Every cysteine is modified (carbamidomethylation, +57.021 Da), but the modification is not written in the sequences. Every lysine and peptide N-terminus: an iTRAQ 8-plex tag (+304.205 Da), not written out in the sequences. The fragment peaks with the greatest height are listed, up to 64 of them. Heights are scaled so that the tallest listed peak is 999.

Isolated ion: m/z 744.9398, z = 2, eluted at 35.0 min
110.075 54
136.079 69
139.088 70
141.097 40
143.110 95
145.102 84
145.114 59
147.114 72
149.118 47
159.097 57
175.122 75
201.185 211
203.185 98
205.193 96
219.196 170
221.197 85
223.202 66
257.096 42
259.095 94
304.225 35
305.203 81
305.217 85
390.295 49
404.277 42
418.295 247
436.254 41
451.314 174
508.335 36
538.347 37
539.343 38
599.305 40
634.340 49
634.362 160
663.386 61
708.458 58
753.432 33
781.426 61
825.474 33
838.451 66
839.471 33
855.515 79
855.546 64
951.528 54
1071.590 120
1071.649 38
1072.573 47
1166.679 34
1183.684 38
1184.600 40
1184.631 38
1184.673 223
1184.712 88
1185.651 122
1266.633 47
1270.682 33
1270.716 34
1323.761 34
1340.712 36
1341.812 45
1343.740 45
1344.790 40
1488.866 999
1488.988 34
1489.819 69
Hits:
- LTDFGLSK [more likely than not]
- ITDFGLSK [less likely]
Observed mass: 1487.865 Da
Explained peaks (first sequence): 390.30 (a1) | 418.30 (b1) | 451.31 (y1) | 538.35 (y2) | 634.36 (b3) | 708.46 (y4) | 753.43 (a4) | 781.43 (b4) | 838.45 (b5) | 855.52 (y5) | 951.53 (b6) | 1071.59 (y7) | 1488.87 (precursor)

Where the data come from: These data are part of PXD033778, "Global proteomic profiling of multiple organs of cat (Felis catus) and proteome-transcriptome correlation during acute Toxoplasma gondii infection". The sample under study is from Felis catus. Sample conditions: time: 7 days post-infection. Digest: trypsin. Tandem mass spectra were obtained on TripleTOF 5600.